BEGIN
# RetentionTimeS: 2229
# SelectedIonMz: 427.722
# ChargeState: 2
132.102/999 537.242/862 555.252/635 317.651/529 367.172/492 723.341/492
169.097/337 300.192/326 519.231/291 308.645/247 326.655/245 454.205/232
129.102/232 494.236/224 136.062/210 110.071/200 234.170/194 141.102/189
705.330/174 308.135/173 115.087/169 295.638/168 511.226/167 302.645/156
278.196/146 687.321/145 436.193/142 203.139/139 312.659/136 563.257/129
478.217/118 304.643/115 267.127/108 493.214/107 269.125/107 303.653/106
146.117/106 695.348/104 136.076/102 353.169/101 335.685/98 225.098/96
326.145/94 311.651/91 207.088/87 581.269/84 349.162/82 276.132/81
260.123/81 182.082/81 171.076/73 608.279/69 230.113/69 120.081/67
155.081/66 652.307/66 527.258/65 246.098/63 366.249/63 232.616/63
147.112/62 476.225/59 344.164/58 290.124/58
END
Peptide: TQHSTPAL
Confidence: very strong
Mods: none; Theoretical neutral mass: 853.4294 Da; Intensity explained: 61%; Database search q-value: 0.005; Organism: Homo sapiens; Stretches of unproven order: T1-Q2
Peaks accounted for: [(110.07, "immonium H"), (132.10, "y1"), (141.10, "PA-CO internal"), (169.10, "PA internal"), (203.14, "y2"), (207.09, "HS-H2O internal"), (225.10, "HS internal"), (230.11, "b2"), (269.13, "b5-H2O++"), (300.19, "y3"), (308.14, "HST-H2O internal"), (317.65, "b6-H2O++"), (326.15, "HST internal"), (326.66, "b6++"), (349.16, "b3-H2O"), (353.17, "b7-H2O++"), (367.17, "b3"), (436.19, "b4-H2O"), (454.21, "b4"), (527.26, "a5"), (537.24, "b5-H2O"), (555.25, "b5"), (652.31, "b6"), (695.35, "a7"), (705.33, "b7-H2O"), (723.34, "b7")]

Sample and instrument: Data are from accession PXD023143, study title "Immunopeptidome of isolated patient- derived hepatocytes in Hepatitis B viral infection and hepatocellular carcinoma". The biological source of the sample is Homo sapiens. Recorded for this sample: extract: HLA-I bound peptides (immunoprecipitation). The peptides were not produced by a protease digestion step. Data were collected with HCD fragmentation on Orbitrap Fusion Lumos.